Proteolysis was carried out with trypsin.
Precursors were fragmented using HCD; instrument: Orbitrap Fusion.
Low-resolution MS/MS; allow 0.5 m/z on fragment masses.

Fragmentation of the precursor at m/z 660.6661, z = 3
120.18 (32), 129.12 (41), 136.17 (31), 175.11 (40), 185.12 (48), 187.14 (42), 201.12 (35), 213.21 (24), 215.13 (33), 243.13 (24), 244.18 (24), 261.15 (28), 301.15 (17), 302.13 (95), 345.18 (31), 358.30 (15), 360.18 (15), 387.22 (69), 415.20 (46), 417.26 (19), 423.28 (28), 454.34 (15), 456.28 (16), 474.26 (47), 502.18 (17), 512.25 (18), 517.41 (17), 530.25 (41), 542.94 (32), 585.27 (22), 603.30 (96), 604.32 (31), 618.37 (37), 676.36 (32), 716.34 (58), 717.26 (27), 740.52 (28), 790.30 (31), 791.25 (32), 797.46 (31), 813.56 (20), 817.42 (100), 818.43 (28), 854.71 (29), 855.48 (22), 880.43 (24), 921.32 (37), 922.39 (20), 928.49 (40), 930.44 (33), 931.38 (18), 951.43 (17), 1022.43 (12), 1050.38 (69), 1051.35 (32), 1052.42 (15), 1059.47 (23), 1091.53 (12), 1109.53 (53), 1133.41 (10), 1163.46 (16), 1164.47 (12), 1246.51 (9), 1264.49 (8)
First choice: GADLRYNMELTLEEAVR - 0.99
Molecular formula: C84H138N24O29S | Theoretical neutral mass: 1978.9782 Da | Matched intensity: 51% | Cleavages seen: 12 of 16 | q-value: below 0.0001 | Neutral mass: 1978.976 Da
Peak assignments: 129.12 (b2) | 136.17 (immonium Y) | 175.11 (y1) | 244.18 (b3) | 302.13 (y5++) | 345.18 (y3) | 456.28 (y4-H2O) | 474.26 (y4) | 530.25 (y9++) | 585.27 (y5-H2O) | 603.30 (y5) | 604.32 (y5 M+1) | 676.36 (b6) | 716.34 (y6) | 717.26 (y6 M+1) | 790.30 (b7) | 817.42 (y7) | 921.32 (b8) | 922.39 (b8 M+1) | 930.44 (y8) | 931.38 (y8 M+1) | 1050.38 (b9) | 1051.35 (b9 M+1) | 1059.47 (y9) | 1163.46 (b10) | 1164.47 (b10 M+1) | 1264.49 (b11)